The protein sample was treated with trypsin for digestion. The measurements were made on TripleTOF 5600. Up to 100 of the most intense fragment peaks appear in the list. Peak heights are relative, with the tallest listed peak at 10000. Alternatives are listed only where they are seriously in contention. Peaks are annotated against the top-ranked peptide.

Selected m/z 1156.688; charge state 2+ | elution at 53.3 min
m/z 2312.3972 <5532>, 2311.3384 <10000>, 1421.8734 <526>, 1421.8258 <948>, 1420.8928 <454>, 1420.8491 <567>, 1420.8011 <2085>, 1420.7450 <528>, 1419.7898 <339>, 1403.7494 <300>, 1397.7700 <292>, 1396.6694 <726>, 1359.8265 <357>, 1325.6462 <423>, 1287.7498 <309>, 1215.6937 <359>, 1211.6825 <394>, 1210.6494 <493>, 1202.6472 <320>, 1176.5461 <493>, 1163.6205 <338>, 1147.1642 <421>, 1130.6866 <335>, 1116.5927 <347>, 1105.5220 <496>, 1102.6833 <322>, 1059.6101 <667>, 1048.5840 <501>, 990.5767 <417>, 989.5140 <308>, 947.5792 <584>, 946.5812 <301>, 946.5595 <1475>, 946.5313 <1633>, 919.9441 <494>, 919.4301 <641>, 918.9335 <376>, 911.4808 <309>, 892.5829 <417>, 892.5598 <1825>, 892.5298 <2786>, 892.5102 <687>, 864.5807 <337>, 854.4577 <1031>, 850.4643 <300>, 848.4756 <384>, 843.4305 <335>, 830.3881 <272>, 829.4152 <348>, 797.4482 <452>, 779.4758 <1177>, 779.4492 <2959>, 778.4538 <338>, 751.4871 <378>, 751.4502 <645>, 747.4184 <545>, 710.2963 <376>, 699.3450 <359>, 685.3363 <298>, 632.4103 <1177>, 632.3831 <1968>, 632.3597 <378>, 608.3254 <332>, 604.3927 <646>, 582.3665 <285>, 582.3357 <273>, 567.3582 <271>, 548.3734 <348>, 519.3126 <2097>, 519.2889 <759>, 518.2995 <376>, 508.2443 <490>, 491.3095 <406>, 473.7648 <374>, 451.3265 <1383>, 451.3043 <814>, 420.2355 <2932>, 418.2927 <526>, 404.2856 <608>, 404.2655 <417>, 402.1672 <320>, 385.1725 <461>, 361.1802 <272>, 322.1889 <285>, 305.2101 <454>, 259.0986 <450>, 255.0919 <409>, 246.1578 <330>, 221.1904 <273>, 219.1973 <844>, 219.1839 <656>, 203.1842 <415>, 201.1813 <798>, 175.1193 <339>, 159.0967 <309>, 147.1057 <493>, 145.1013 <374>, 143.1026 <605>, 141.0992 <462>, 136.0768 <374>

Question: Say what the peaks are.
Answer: 305.2101 -> intact tag | 420.2355 -> b1 | 451.3265 -> y1 | 491.3095 -> a2 | 519.3126 -> b2 | 582.3665 -> y2 | 604.3927 -> a3 | 632.3831 -> b3 | 779.4492 -> b4 | 797.4482 -> y4 | 854.4577 -> y5 | 892.5298 -> b5 | 1102.6833 -> b7 | 1210.6494 -> y9 | 1359.8265 -> b10 | 1420.8011 -> y11

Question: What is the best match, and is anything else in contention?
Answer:
1. (+304.21)-DVIFLPISGLVGTNMK(+304.21) | almost certain

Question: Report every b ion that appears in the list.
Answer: b1, b2, b3, b4, b5, b7 and b10.

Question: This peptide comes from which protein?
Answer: Tr-type G domain-containing protein (Ahy_B05g075259, A0A444Z0T7), residues 260 to 275; number of other genes with the same peptide: 1.

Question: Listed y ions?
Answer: y1, y2, y4, y5, y9 and y11.